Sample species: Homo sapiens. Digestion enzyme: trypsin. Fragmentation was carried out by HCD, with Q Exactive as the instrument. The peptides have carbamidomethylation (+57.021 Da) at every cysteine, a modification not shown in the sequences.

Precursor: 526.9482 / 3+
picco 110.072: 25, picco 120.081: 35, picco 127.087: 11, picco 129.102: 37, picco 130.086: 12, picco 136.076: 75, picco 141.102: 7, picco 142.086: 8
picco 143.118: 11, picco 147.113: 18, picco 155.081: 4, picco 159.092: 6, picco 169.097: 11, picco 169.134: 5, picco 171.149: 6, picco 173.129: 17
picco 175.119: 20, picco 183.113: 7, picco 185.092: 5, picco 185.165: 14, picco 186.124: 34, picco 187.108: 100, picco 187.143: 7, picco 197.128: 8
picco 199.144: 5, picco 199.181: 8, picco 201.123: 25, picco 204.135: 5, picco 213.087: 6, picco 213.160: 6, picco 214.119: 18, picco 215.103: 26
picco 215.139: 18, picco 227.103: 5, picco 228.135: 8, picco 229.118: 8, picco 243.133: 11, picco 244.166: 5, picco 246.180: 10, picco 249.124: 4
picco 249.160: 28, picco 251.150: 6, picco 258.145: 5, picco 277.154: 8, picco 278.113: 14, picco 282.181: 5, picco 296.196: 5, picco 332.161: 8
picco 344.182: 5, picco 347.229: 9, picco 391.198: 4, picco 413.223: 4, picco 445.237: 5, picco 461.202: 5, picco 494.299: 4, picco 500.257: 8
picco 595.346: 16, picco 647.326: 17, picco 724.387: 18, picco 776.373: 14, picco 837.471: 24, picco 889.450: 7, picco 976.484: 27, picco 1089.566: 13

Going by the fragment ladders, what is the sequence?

The uncharged mass of the precursor at m/z 526.9482 (3+) is 1577.823 Da.

y series, read from the C-terminus, starting from water plus a proton (19.018):
y1 175.119: +156.101 = R
y3 413.223: +238.104 = a mass that would fit H + T
y4 500.257: +87.034 = S
y5 647.326: +147.069 = F
y6 776.373: +129.047 = E
y7 889.450: +113.077 = L/I
y8 976.484: +87.034 = S
y9 1089.566: +113.082 = L/I
Mass difference, last y ion to MH+: 489.26 = unidentified residues

From a start of one proton (1.007), the b ions read from the N-terminal end:
b2 277.154: +276.147 = a mass that would fit L/I + Y
b3 391.198: +114.044 = N

Given the precursor mass, the b ion at 391.198 and the y ion at 1089.566 break bonds that are 99.07 apart: V

Combined: <276.147>NVLSLEFS<238.104>R. These steps give only the mass of each gap. I and L are not distinguished.

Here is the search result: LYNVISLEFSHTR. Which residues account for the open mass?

276.147: LY, 276.147 by calculation
238.104: HT, 238.107 by calculation
Whole peptide: calculated 1577.820 Da, measured 1577.823.

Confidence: 0.99
Annotation: [(110.07, "H immonium"), (120.08, "F immonium"), (136.08, "Y immonium"), (175.12, "y1"), (249.16, "a2"), (277.15, "b2"), (391.20, "b3"), (413.22, "y3"), (500.26, "y4"), (647.33, "y5"), (776.37, "y6"), (889.45, "y7"), (976.48, "y8"), (1089.57, "y9")]
Another precursor seems to contribute: DVLETFTVK/2 at m/z 526.29, with y1 147.11, b2 215.10, y2 246.18, y3 347.23, y4 494.30, y5 595.35, y6 724.39, y7 837.47